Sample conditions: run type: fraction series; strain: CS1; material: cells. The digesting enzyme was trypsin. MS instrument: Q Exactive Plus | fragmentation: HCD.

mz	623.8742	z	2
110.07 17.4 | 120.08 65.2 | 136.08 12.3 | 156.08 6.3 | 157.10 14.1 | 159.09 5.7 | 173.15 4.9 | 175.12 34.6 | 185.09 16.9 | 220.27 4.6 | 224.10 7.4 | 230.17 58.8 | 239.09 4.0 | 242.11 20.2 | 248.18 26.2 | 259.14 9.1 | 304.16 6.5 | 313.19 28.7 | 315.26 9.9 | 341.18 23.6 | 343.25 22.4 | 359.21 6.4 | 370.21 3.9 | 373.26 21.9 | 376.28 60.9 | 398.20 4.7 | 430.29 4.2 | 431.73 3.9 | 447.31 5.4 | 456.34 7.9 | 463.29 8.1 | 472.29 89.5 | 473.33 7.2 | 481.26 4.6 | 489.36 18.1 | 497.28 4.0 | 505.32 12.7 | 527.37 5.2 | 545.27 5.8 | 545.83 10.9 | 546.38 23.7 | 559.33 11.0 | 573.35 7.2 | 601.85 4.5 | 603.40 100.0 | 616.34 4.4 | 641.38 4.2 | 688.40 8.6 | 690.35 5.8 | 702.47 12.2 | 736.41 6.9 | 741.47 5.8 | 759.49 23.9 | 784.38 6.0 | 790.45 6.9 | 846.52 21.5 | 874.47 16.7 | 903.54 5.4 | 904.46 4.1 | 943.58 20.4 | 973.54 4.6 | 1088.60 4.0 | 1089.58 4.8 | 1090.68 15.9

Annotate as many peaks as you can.
376.28: y1
489.36: y2
546.38: y3
603.40: y4
702.47: y5
759.49: y6
846.52: y7
943.58: y8
472.29: y8++
545.83: y9++
157.10: b2
304.16: b3
545.27: b6
463.29: y8-H2O++
185.09: int. PS
224.10: int. PSG-H2O
242.11: int. PSG
341.18: int. PSGV
398.20: int. PSGVG
120.08: imm(F)
230.17: intact tag

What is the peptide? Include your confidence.
VGFPSGVGGLK[TMT6plex]
Reliability: very high, 99%

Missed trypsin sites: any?
It has none.

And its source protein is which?
Cell division protein FtsA (ftsA, A0A6P1ZMZ6), residues 347 to 357.